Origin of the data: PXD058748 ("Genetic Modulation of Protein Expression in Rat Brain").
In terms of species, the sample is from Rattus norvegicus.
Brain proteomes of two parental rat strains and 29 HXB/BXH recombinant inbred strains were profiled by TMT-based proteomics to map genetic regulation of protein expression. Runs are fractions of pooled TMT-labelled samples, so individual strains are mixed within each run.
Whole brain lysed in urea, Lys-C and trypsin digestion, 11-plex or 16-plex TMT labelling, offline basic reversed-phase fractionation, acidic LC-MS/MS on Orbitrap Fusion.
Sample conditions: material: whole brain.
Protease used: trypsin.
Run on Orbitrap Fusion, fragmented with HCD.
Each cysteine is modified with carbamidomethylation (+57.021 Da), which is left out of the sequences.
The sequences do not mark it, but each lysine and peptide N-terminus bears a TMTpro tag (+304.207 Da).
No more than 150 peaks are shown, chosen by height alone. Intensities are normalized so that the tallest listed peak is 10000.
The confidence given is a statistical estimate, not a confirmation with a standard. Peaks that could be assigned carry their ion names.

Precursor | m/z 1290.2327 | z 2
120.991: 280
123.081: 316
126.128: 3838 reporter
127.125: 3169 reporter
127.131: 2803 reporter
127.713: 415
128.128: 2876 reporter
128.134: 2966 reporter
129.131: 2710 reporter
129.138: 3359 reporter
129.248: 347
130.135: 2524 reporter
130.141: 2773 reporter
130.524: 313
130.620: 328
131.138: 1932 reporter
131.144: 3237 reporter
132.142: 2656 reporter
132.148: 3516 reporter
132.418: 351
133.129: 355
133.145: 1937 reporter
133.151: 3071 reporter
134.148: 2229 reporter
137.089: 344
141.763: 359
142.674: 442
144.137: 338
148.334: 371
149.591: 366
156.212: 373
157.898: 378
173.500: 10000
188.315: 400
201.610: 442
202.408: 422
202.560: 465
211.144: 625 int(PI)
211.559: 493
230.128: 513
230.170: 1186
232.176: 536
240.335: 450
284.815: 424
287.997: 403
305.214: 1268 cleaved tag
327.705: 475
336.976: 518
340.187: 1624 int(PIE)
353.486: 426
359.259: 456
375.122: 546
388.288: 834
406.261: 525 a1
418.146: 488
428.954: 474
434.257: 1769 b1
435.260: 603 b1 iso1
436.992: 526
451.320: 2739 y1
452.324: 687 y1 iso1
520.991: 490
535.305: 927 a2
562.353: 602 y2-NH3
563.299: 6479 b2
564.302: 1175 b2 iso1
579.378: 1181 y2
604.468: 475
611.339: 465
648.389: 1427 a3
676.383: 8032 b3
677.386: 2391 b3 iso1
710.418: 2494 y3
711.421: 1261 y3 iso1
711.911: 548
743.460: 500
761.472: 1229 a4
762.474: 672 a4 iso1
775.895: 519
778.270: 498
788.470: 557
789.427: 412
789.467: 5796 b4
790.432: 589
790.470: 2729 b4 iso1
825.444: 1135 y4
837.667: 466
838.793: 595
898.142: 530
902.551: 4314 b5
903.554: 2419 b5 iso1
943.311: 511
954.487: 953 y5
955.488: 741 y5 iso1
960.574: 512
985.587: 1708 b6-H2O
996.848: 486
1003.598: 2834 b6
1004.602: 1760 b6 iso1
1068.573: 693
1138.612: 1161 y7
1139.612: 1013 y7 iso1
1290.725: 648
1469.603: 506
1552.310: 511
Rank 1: EEIILTPIEVAIEDMQK (very strong)
Error: +3.2 ppm | Matched intensity: 75% | Bonds covered: 12 of 16 | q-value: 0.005 | From protein: Dedicator of cytokinesis 7 (Dock7, A0A8I6ACL2) | Measured neutral mass: 2578.451 Da